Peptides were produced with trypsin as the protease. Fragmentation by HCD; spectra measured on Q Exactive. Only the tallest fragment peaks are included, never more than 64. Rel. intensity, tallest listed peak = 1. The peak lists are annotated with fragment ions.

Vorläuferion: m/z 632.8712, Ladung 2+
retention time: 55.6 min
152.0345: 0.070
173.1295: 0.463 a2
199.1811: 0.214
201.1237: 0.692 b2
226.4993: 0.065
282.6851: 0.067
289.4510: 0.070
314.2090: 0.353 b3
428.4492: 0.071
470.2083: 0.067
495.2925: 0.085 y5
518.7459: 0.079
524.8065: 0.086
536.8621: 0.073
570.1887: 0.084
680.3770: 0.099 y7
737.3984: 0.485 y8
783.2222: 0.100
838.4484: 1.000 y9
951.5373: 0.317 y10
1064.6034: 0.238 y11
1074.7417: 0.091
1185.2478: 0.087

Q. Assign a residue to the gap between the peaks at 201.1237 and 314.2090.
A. That is a gap of 113.0853, so it matches leucine or isoleucine (L/I) (residue mass 113.0841).

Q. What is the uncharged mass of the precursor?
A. 1263.728 Da, where the mass equals 2 times (m/z − 1.00728).

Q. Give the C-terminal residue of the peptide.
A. R = arginine.

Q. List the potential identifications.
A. TVLITGANSGLGR[Label:13C(6)] (prob. 0.99)

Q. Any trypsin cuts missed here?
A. No.

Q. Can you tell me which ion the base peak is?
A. The peak at m/z 838.4484 is the ion y9, which here means the last 9 residues (TGANSGLGR), charge 1+.